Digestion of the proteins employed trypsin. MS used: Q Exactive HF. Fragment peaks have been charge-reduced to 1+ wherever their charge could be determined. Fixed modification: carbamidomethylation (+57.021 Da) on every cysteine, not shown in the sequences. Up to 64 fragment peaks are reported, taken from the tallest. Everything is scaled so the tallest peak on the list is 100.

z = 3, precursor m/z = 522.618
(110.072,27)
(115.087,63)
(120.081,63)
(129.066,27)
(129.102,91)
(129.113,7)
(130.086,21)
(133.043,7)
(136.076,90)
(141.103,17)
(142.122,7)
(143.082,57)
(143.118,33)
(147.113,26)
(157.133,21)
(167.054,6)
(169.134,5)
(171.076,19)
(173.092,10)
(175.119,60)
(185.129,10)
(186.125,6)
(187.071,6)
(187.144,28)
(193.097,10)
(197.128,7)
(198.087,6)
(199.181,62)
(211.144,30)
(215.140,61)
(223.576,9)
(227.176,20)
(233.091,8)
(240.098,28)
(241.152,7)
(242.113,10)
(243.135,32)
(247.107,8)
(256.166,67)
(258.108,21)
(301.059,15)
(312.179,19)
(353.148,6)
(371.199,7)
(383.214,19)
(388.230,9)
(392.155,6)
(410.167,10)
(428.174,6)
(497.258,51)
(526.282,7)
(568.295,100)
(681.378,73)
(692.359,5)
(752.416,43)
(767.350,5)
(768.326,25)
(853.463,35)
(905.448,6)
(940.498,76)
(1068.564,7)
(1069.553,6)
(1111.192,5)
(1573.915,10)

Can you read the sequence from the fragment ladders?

From precursor m/z 522.618 and charge 3+, the neutral mass comes to 1564.832 Da.

Reading the y ions from the C-terminus, with water plus a proton (19.018) as the start:
y1 175.119: +156.101 = R
y2 312.179: +137.060 = H
y3 383.214: +71.035 = A
y4 497.258: +114.044 = N
y5 568.295: +71.037 = A
y6 681.378: +113.083 = L/I
y7 752.416: +71.038 = A
y8 853.463: +101.047 = T
y9 940.498: +87.035 = S
y10 1068.564: +128.066 = Q
Last y ion to whole peptide (MH+): 497.28 = a gap (residues unknown)

Beginning at a proton (1.007), read the b ions from the N-terminus:
b2 143.082: +142.075 = maybe A + A
b3 256.166: +113.084 = L/I

b 256.166 plus y 1068.564 differs from the neutral mass plus two protons by 242.12 = tentatively E + L/I, or N + Q, order unknown

The steps fix (142.075 Da)L(242.12 Da)QSTALANAHR, where a mass stands for residues that they leave open. Any L could be I.

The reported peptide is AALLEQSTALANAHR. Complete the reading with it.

The gap of 142.075 is AA, calculated 142.074.
The gap of 242.12 is LE, calculated 242.127.
The peptide's calculated mass is 1564.832 Da.

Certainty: 0.99
Fragment ions:
- imm. H, 110.072
- a2, 115.087
- imm. R, 129.113
- b2, 143.082
- int. AL-CO, 157.133
- int. TA, 173.092
- y1, 175.119
- int. AL, 185.129
- int. LL-CO, 199.181
- int. LE-CO, 215.140
- int. LL, 227.176
- int. EQ-H2O, 240.098
- int. LE, 243.135
- b3, 256.166
- int. EQ, 258.108
- y2, 312.179
- y3, 383.214
- y4, 497.258
- y5, 568.295
- y6, 681.378
- y7, 752.416
- y8, 853.463
- y9, 940.498
- y10, 1068.564